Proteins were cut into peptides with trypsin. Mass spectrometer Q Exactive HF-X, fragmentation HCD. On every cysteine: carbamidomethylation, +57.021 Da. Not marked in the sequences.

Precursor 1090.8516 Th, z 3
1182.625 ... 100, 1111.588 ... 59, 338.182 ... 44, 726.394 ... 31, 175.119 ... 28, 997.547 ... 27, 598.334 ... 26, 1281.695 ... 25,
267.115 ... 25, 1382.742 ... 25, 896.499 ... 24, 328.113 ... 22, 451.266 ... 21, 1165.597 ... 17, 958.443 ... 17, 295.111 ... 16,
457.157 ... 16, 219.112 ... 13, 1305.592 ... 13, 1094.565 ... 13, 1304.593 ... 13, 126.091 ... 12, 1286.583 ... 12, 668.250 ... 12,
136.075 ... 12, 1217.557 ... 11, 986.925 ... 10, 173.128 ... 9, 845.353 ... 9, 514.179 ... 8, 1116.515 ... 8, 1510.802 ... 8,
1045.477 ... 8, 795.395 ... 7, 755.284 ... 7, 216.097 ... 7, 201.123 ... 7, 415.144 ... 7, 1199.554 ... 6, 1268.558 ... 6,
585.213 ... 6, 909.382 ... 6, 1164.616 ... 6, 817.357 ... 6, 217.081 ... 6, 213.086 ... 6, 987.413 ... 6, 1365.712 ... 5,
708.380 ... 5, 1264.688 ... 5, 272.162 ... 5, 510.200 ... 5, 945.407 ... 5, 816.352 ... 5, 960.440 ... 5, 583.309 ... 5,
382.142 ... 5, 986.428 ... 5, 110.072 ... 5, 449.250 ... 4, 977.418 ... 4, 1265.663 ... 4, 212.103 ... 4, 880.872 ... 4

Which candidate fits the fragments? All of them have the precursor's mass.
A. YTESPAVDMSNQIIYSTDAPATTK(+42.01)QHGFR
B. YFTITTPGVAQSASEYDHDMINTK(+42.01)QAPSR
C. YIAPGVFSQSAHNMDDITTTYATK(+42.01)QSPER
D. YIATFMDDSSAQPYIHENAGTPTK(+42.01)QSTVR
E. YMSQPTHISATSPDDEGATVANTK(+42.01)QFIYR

Candidate E. Ion types: b and y; matched: 1 for A, 1 for B, 1 for C, 1 for D and 24 for E.

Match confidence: near certain, 99%
Explained peaks: y9+ = 1182.63 | y8+ = 1111.59 | y2+ = 338.18 | y5+ = 726.39 | y1+ = 175.12 | y7+ = 997.55 | y4+ = 598.33 | y10+ = 1281.70 | a2+ = 267.12 | y11+ = 1382.74 | y6+ = 896.50 | internal-PDD = 328.11 | y3+ = 451.27 | y9-NH3+ = 1165.60 | b8+ = 958.44 | b2+ = 295.11 | internal-PDDE = 457.16 | b12+ M+1 = 1305.59 | y8-NH3+ = 1094.57 | b12+ = 1304.59 | imm. K(ac)-NH3 = 126.09 | b12-H2O+ = 1286.58 | imm. Y = 136.08 | b11+ = 1217.56 | b19-H2O++ M+1 = 986.93 | internal-IS-CO = 173.13 | b7+ = 845.35 | internal-PDDEG = 514.18 | b10+ = 1116.52 | y13+ = 1510.80 | b9+ = 1045.48 | internal-SQ = 216.10 | internal-IS = 201.12 | internal-SPDD = 415.14 | b11-H2O+ = 1199.55 | internal-PDDEGA = 585.21 | b17++ = 909.38 | y9-H2O+ = 1164.62 | internal-PD = 213.09 | y11-NH3+ = 1365.71 | internal-TK(+42.01) = 272.16 | b4+ = 510.20 | b15++ = 816.35 | y9-NH3++ = 583.31 | b3+ = 382.14 | b19-H2O++ = 986.43 | imm. H = 110.07 | internal-PTHI = 449.25 | b16++ = 880.87